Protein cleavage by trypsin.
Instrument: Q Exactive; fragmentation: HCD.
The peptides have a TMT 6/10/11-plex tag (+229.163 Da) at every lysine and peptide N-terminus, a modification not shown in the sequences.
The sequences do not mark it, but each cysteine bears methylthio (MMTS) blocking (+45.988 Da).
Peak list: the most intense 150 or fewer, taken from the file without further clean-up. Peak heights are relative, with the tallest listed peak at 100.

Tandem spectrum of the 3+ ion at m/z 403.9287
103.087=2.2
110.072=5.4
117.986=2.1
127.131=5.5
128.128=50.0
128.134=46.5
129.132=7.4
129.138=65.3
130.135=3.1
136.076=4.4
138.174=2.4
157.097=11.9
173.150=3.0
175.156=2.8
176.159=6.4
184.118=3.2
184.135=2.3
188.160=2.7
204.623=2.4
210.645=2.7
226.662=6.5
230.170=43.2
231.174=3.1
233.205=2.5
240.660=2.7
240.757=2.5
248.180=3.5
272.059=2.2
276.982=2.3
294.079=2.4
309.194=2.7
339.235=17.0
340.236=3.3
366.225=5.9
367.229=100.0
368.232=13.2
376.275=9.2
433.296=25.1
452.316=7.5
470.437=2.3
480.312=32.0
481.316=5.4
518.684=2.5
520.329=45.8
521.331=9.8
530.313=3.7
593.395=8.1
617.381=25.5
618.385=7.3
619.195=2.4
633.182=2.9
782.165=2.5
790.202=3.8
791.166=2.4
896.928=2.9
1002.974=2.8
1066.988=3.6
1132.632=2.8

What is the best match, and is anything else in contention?
HILPSGK
Reliability: 0.99

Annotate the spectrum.
376.28 [y1]; 433.30 [y2]; 520.33 [y3]; 617.38 [y4]; 309.19 [y4^2]; 367.23 [b1]; 184.12 [b1^2]; 480.31 [b2]; 240.66 [b2^2]; 593.40 [b3]; 339.24 [a1]; 452.32 [a2]; 110.07 [immonium H]; 230.17 [whole tag]; 127.13 [reporter]; 128.13 [reporter]; 128.13 [reporter]; 129.13 [reporter]; 129.14 [reporter]; 130.14 [reporter]; 231.17 [whole tag 13C]; 340.24 [a1 13C]; 368.23 [b1 13C]; 481.32 [b2 13C]; 521.33 [y3 13C]; 618.39 [y4 13C]

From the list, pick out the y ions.
y1, y2, y3 and y4.

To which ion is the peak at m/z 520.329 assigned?
m/z 520.329: y3, the last 3 residues (SGK), charge 1+.